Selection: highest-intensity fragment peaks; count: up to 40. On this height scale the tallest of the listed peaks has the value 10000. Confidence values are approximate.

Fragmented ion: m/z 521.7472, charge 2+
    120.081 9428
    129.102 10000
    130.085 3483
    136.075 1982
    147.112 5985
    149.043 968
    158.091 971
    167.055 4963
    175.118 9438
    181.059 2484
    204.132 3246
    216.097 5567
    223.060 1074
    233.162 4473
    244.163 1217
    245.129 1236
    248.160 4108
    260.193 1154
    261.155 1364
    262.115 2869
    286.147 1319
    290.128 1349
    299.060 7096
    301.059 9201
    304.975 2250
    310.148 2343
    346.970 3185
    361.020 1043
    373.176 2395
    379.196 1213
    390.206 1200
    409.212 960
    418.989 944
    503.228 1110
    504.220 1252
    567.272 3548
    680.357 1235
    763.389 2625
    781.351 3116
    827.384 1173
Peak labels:
mz,ion
147.112,y1+
248.160,y2+
379.196,y3+
567.272,y5+
680.357,y6+
827.384,y7+
216.097,b2+
129.102,y1-H2O+
130.085,y1-NH3+
763.389,y7-CH4SO+
Assignment: SQM[Oxidation]LSTMTK
Probability correct: 0.99
Modifications: oxidation on M3 | Formula: C41H75N11O16S2 | Calculated monoisotopic mass: 1041.4835 Da | Mass error: -3.5 ppm | Cleavages seen: 6 of 8 | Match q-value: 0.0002 | Protein: U3 small nucleolar RNA-associated protein 25 homolog (Utp25, Q8BTT6) | Position in protein: 10-18 | Protein's organism: Mus musculus | Precursor neutral mass: 1041.480 Da | Order not fixed by the main ion series: S1-Q2, S5-T6

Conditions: Sample origin: Mus musculus. The protease used was trypsin. The measurements used Q Exactive HF as the mass spectrometer and HCD for fragmentation.